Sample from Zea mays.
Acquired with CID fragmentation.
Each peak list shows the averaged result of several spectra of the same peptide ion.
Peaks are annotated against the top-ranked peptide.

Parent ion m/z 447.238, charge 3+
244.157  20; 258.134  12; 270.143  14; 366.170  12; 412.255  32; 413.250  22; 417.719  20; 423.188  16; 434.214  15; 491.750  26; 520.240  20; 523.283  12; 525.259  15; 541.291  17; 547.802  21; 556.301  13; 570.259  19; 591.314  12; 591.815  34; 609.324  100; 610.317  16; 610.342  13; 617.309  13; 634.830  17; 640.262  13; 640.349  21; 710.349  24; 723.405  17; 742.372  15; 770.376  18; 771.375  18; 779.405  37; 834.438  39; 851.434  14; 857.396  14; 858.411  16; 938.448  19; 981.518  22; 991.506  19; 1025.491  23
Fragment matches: 834.438 -> y8, 412.255 -> y4, 1025.491 -> b10, 981.518 -> y9, 640.349 -> y6, 547.802 -> y10^2+, 417.719 -> y8^2+, 244.157 -> y2, 634.830 -> y12^2+, 541.291 -> y5, 423.188 -> int(GHVE), 523.283 -> y5-H2O, 366.170 -> int(HVE), 591.314 -> y11^2+
Hits:
1. ASSLFGHVEPAPK (0.99)
Chemical formula: C61H94N16O18 | Calculated mass: 1338.6932 Da | Matched intensity: 34% | Order not fixed by the main ion series: G6-H7, P12-K13